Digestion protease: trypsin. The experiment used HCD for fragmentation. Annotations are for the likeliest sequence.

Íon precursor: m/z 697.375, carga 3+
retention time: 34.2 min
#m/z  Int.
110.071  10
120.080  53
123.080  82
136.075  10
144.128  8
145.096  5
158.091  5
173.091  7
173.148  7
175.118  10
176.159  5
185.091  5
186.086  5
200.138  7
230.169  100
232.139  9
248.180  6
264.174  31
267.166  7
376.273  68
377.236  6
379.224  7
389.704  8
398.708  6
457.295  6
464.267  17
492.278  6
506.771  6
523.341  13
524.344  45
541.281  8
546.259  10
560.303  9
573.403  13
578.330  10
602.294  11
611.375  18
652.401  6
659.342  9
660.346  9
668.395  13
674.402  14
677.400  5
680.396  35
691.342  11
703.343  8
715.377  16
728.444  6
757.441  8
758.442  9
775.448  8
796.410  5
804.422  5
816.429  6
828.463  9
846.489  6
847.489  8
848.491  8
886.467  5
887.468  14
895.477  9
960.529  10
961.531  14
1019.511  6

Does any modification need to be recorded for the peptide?
Yep: a TMT 6/10/11-plex tag on the N-terminus.

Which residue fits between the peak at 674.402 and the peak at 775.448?
The step is 101.046; threonine (T) has residue mass 101.048 and matches it.

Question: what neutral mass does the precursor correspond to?
Mass (neutral) 2089.103 Da, computed as (m/z − 1.00728) × 3.

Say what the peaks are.
y1 (175.12) | y2 (232.14) | y5 (546.26) | y6 (659.34) | y8 (886.47) | b1 (377.24) | b2 (464.27) | b4 (674.40) | b5 (775.45) | b6 (846.49) | b7 (960.53) | y1-NH3 (158.09) | b5-H2O (757.44) | Imm-F (120.08) | cleaved tag (230.17)

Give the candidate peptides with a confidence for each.
* (+229.16)-FSPLTANLMNLLAENGR (0.99)

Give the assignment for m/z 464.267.
The ion observed at m/z 464.267 is b2. It represents the first 2 residues (FS), charge 1+.